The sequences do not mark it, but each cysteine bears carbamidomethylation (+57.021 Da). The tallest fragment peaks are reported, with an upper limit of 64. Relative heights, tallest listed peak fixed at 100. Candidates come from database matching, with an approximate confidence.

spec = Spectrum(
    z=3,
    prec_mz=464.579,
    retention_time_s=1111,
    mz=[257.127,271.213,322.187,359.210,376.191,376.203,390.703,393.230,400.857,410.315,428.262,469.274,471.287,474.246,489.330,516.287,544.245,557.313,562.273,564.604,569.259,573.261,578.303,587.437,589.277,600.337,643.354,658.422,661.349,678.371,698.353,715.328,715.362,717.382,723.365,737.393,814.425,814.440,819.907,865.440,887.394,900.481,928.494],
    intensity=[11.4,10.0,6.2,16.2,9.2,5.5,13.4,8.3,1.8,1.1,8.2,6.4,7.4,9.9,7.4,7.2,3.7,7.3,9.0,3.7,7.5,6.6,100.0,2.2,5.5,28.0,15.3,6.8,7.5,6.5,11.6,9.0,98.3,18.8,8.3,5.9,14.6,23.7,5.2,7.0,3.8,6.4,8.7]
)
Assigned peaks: {"322.187": "y2 +FR", "393.230": "y3 +A", "578.303": "y5 +NA", "471.287": "b5", "600.337": "b6 +E", "715.362": "b7 +D", "814.425": "b8 +V", "376.203": "y3-NH3", "271.213": "a3"}
Peptide candidates:
#1 KGITAEDVNAAFR - confident
Modified residues: none | Chemical formula: C60H98N18O20 | Calculated monoisotopic mass: 1390.7205 Da | Intensity explained: 50% | Bonds covered: 6 of 12 | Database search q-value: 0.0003 | Precursor neutral mass: 1390.715 Da | Residues whose order the peaks leave open: K1-A5, N9-A10, F12-R13

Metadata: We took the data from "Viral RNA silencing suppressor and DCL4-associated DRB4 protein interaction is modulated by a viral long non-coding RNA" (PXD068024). The analysed material came from Nicotiana benthamiana. Agroinfiltrated leaves; biotin 200 µM for 6 h; RIPA lysis, desalting, streptavidin bead enrichment, on-bead trypsin digestion; nanoElute 2 with timsTOF Pro 2, DDA. Anti-Flag immunoprecipitation runs on Q Exactive Plus. Experimental condition: material: leaf; treatment: TurboID-EYFP-p14 (bait); extract: streptavidin enrichment of biotinylated proteins; dose: 200 µM biotin; time: 40 h post-infiltration plus 6 h biotin; method: timsTOF Pro 2, DDA. Proteins were digested with trypsin.